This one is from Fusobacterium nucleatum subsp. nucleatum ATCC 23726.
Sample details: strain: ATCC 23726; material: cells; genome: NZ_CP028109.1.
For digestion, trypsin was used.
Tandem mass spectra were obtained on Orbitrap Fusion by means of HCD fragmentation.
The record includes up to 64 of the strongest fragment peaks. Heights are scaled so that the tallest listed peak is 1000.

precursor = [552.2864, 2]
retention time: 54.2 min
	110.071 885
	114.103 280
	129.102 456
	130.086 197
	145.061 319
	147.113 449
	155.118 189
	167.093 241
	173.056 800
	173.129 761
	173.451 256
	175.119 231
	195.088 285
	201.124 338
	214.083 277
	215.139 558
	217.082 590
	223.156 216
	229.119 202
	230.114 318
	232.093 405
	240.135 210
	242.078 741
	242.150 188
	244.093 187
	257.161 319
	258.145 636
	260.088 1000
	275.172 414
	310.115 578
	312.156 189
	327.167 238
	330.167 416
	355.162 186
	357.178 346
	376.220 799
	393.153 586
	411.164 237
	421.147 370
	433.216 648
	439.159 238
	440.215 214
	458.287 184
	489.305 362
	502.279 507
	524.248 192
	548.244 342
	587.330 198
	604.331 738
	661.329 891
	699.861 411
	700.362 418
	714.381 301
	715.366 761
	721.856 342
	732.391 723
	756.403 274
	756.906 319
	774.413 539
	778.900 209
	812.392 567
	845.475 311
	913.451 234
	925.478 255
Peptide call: TDIILDNGSR (confidence 99%)
Modifications: none; Chemical formula: C45H78N14O18; Error: -3.3 ppm; Explained intensity: 16%; Backbone bonds with an ion: 6 of 9; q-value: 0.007; Protein match: DNA topoisomerase 1 (topA, D5RCN1); Precursor neutral mass: 1102.558 Da; Order not fixed by the main ion series: T1-D2, N7-S9
Annotated peaks:
175.119 → y1
433.216 → y4
548.244 → y5
661.329 → y6
774.413 → y7
217.082 → b2
330.167 → b3
756.403 → y7-H2O
312.156 → b3-H2O
Probably co-isolated: DGSLQDLTQK, 2+, precursor 552.78. Ions: y1 147.113, b2 173.056, b3 260.088, y2 275.172, y3 376.220, y4 489.305, y5 604.331, y6 732.391, y7 845.475